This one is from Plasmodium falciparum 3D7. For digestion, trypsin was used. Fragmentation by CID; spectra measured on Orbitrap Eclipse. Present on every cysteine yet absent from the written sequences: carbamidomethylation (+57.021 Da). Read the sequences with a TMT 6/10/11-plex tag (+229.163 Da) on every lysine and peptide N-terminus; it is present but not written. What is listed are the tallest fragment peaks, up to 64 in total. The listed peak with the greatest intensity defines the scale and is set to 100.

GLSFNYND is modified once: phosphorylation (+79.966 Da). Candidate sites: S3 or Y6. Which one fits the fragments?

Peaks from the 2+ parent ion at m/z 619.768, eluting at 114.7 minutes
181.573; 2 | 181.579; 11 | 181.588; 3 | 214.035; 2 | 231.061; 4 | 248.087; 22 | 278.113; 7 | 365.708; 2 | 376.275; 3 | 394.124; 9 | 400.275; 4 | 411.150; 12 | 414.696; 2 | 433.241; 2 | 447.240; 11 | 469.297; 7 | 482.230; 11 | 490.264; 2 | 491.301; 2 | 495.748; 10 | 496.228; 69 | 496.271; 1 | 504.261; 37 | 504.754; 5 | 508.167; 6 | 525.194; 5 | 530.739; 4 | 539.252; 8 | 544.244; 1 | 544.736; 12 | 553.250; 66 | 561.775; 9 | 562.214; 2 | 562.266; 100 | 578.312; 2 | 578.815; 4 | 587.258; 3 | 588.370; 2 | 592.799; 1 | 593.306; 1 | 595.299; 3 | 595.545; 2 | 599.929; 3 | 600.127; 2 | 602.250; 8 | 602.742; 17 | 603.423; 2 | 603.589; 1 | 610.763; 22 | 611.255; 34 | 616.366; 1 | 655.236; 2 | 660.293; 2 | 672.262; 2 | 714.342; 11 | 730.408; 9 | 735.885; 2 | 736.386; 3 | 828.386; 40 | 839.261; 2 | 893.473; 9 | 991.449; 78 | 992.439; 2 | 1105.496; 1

Modification at S3 explains y_3+ at 411.150, b_4+ at 714.342 and b_5+ at 828.386; modification at Y6 does not. The site is S3, and the peptide is written GLS[+79.9663]FNYND.

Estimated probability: 0.99
Peak assignments: 991.45 = b_6+, 828.39 = b_5+, 611.26 = prec-NH3++, 610.76 = prec-H2O++, 248.09 = y_2+, 411.15 = y_3+, 714.34 = b_4+, 394.12 = y_3-NH3+, 893.47 = b_6-H3PO4+, 730.41 = b_5-H3PO4+, 469.30 = b_3-H3PO4+, 508.17 = y_4-NH3+, 525.19 = y_4+, 400.28 = b_2+, 231.06 = y_2-NH3+, 672.26 = y_5+, 655.24 = y_5-NH3+, 839.26 = y_6+, 1105.50 = b_7+, 616.37 = b_4-H3PO4+